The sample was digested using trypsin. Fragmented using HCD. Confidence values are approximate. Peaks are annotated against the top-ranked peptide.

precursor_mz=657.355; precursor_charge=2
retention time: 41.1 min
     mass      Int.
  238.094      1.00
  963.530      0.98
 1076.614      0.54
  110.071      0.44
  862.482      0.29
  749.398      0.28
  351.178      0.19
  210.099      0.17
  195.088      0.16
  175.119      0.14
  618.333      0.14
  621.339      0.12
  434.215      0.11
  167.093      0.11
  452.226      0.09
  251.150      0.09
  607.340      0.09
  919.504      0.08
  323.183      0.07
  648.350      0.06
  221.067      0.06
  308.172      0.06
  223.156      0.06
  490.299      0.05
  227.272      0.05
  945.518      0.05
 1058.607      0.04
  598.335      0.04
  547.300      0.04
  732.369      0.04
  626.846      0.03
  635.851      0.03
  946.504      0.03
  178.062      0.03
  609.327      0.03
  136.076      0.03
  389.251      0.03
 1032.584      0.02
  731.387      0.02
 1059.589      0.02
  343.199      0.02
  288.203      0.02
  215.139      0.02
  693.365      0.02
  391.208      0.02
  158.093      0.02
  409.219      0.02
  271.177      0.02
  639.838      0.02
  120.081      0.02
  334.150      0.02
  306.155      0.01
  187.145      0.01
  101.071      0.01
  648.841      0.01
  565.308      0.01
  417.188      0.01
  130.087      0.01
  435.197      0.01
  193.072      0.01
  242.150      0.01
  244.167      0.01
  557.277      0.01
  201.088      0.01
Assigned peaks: 175.119 (y1+ +R); 288.203 (y2+ +L); 389.251 (y3+ +T); 490.299 (y4+ +T); 621.339 (y5+ +M); 749.398 (y6+ +Q); 862.482 (y7+ +L); 963.530 (y8+ +T); 1076.614 (y9+ +L); 607.340 (y10++ +H); 238.094 (b2+ +[Carbamyl]-GH); 351.178 (b3+ +L); 452.226 (b4+ +T); 565.308 (b5+ +L); 693.365 (b6+ +Q); 158.093 (y1-NH3+); 271.177 (y2-NH3+); 731.387 (y6-H2O+); 732.369 (y6-NH3+); 945.518 (y8-H2O+); 946.504 (y8-NH3+); 1058.607 (y9-H2O+); 1059.589 (y9-NH3+); 598.335 (y10-H2O++); 434.215 (b4-H2O+); 547.300 (b5-H2O+); 210.099 (a2+); 323.183 (a3+); 648.350 (precursor-H2O++); 648.841 (precursor-NH3++); 187.145 (int(LT-CO)); 215.139 (int(LT)); 223.156 (int(HL-CO)); 242.150 (int(LQ)); 251.150 (int(HL)); 343.199 (int(TLQ)); 101.071 (imm. Q); 110.071 (imm. H)
ID: [Carbamyl]-GHLTLQMTTLR (0.90)
Modified residues: carbamylation on the N-terminus
Share of listed intensity explained: 84%
Cleavages seen: 10 of 10
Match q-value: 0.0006
Observed mass: 1312.695 Da
Order not fixed by the main ion series: none